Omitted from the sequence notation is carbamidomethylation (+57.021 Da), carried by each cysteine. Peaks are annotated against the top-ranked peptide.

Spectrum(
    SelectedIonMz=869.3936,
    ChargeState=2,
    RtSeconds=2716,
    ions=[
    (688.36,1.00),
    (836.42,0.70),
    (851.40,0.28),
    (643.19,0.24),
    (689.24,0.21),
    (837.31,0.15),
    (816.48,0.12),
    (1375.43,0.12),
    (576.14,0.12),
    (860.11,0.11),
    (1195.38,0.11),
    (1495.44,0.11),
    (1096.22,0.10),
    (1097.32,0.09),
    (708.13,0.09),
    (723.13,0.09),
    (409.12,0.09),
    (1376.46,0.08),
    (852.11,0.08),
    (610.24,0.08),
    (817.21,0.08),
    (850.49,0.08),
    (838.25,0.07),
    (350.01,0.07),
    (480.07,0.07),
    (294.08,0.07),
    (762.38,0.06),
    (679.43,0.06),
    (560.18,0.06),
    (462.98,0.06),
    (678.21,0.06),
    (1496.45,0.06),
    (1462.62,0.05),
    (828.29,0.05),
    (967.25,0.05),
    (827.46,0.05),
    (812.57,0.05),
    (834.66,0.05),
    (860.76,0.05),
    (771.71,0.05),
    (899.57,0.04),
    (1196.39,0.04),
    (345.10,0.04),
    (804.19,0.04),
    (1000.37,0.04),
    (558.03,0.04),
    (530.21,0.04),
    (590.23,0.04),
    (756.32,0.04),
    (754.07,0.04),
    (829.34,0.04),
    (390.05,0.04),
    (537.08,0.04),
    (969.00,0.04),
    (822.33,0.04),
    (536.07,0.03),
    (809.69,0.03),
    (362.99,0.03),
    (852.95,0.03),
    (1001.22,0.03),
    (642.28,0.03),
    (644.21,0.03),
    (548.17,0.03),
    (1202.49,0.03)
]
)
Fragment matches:
ion	m/z
y4+	536.07
y6+	708.13
y7+	836.42
y8+	967.25
y9+	1096.22
y10+	1195.38
y14+	1495.44
b7+	642.28
b12+	1202.49
b14+	1462.62
y3-NH3+	390.05
precursor-H2O++	860.11
y7+ isotope	837.31
y10+ isotope	1196.39
y14+ isotope	1496.45
Top candidate: IQ(deam)GGSVVEMQGDEMTR
Reliability: 0.40
Close rivals: anything else 0.60
Precursor neutral mass: 1736.773 Da

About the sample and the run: Digested with trypsin. Frag. method: CID. Fragments were measured at unit resolution, so match them within 0.5 m/z.